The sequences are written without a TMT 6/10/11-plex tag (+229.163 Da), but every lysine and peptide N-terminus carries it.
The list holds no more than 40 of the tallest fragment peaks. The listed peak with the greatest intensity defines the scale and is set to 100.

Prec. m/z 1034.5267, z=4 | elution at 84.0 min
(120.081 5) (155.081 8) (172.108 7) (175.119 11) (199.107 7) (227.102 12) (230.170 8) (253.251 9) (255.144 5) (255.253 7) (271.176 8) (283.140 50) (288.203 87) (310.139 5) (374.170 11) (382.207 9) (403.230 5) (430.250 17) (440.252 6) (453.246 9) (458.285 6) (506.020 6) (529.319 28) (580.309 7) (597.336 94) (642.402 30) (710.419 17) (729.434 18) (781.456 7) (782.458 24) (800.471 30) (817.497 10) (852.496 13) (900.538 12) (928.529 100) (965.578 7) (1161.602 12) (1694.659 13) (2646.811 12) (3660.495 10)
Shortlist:
1. AEVLSAQPGQVAQPSSAESENSGDIDPEFLAALPPDIR, 0.90
Mods: only the fixed ones
Chemical formula: C176[13C]4H285N46[15N]O64
Mass error: +4.4 ppm
From protein: HECT-type E3 ubiquitin transferase (KIW84_051633, A0A9D4WKI4)
Protein positions: 2591-2628
Observed mass: 4134.078 Da
Assignments:
928.529  b7
597.336  y5
288.203  y2
283.140  internal-QPG
642.402  b4
800.471  b6
529.319  b3
782.458  b6-18
729.434  b5
710.419  y6
430.250  b2
852.496  y8
227.102  internal-PE
900.538  a7
374.170  internal-PEF
175.119  y1
453.246  internal-PGQVA
382.207  internal-PGQV
155.081  internal-PG
230.170  whole tag
271.176  y2-17
965.578  y9
199.107  internal-PE-28
781.456  y7
580.309  y5-17
120.081  F immonium
310.139  internal-PPD
403.230  y3

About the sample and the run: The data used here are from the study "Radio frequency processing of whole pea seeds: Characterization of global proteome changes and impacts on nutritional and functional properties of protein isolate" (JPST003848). Species: Lathyrus oleraceus subsp. oleraceus. Conditions of this sample: material: seed protein isolate. Proteolysis: trypsin. Acquired on Q Exactive.